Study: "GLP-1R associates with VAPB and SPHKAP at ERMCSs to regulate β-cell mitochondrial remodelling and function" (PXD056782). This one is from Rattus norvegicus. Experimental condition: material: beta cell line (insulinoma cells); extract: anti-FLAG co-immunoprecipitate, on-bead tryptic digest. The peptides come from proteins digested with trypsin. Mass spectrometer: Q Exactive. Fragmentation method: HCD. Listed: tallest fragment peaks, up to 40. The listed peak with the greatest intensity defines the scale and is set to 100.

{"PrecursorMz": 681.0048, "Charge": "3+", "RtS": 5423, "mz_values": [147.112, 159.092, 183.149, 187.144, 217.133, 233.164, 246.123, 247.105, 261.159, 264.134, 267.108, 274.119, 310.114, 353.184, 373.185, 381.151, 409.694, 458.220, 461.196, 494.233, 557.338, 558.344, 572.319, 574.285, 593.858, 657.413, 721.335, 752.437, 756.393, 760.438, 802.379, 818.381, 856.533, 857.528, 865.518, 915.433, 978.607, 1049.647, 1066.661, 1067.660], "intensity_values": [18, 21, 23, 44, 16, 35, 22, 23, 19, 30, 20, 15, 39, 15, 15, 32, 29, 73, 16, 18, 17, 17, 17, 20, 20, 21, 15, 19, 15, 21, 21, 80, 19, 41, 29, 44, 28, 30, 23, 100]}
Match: SPFEIISPPASPPEMTGQR, probability 90%
Elemental formula: C90H141N23O29S | Monoisotopic mass: 2039.9986 Da | Error: -3.0 ppm | Matched intensity: 26% | Bond coverage: 4 of 18 | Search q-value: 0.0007 | Neutral mass: 2039.993 Da
Interpreted peaks: 818.381: y7 | 458.220: y8^2+ | 915.433: y8 | 409.694: y7^2+ | 574.285: b5 | 756.393: b7-H2O | 721.335: y6 | 353.184: int SPPA